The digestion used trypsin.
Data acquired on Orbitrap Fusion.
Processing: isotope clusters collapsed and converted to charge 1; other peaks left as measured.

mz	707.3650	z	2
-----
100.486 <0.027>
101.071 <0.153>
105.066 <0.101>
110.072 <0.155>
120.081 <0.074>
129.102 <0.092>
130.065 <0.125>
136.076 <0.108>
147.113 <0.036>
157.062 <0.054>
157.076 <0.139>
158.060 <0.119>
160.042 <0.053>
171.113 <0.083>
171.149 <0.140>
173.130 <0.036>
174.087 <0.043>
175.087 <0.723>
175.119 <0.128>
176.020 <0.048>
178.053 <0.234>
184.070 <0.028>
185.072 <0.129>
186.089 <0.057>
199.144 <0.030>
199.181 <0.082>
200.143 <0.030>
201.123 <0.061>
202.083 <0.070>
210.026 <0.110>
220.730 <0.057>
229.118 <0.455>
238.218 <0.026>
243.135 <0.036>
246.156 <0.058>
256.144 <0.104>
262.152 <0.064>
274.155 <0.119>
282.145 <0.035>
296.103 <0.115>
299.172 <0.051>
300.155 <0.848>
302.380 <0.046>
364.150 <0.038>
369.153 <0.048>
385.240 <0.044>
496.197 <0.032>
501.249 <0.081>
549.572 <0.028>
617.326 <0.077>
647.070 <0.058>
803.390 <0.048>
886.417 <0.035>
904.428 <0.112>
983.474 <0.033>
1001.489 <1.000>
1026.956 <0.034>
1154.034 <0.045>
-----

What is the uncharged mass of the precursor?
A neutral mass of 1412.715 Da follows from (m/z − 1.00728) × 2.

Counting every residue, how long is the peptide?
13 residues long.

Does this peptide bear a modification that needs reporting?
Nope.

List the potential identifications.
  LDALPTADELEAR (very high, 99%)

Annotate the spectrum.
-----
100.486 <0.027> none
101.071 <0.153> none
105.066 <0.101> none
110.072 <0.155> none
120.081 <0.074> none
129.102 <0.092> none
130.065 <0.125> none
136.076 <0.108> none
147.113 <0.036> none
157.062 <0.054> none
157.076 <0.139> none
158.060 <0.119> none
160.042 <0.053> none
171.113 <0.083> none
171.149 <0.140> none
173.130 <0.036> none
174.087 <0.043> none
175.087 <0.723> none
175.119 <0.128> y1
176.020 <0.048> none
178.053 <0.234> none
184.070 <0.028> none
185.072 <0.129> none
186.089 <0.057> none
199.144 <0.030> none
199.181 <0.082> none
200.143 <0.030> none
201.123 <0.061> a2
202.083 <0.070> none
210.026 <0.110> none
220.730 <0.057> none
229.118 <0.455> b2
238.218 <0.026> none
243.135 <0.036> internal-EL
246.156 <0.058> y2
256.144 <0.104> none
262.152 <0.064> none
274.155 <0.119> none
282.145 <0.035> b3-H2O
296.103 <0.115> none
299.172 <0.051> none
300.155 <0.848> b3
302.380 <0.046> none
364.150 <0.038> none
369.153 <0.048> none
385.240 <0.044> none
496.197 <0.032> none
501.249 <0.081> y9²⁺
549.572 <0.028> none
617.326 <0.077> y5
647.070 <0.058> none
803.390 <0.048> y7
886.417 <0.035> none
904.428 <0.112> none
983.474 <0.033> y9-H2O
1001.489 <1.000> y9
1026.956 <0.034> none
1154.034 <0.045> none
-----

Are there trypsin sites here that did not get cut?
No missed sites.

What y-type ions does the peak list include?
y1, y2, y5, y7 and y9.

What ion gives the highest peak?
m/z 1001.489 is labelled y9, which refers to the last 9 residues (PTADELEAR), charge 1+.